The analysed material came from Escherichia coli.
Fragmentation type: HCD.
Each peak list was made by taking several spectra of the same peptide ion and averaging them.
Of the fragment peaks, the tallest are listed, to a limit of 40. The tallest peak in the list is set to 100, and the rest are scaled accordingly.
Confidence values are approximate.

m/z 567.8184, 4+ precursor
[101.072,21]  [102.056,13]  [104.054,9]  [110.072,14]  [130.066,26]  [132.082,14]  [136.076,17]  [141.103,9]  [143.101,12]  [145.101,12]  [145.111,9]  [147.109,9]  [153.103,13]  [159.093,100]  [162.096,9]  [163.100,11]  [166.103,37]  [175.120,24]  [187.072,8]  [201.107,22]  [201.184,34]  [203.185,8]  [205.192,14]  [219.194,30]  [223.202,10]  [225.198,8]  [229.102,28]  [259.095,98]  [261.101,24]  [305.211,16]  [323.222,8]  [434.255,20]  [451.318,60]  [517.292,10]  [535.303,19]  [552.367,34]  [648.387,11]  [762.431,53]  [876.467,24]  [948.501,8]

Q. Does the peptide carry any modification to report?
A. Yes, this peptide carries an iTRAQ 8-plex tag on the N-terminus and an iTRAQ 8-plex tag on K14.

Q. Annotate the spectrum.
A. y1 +K(+304.21) 451.318; y2 +T 552.367; b1 +(+304.21)-E 434.255; b2 +T 535.303; b3 +L 648.387; b4 +N 762.431; b5 +W 948.501; b2-H2O 517.292; imm. Q 101.072; imm. E 102.056; imm. M 104.054; imm. W 159.093; cleaved tag 305.211

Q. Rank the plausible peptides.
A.
1) (+304.21)-ETLNWPMIGEQLTK(+304.21)	99%

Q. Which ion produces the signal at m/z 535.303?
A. At m/z 535.303 the ion is b2, which denotes the first 2 residues (ET), charge 1+.

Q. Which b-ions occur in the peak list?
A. b1, b2, b3, b4 and b5.

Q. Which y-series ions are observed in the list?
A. y1 and y2.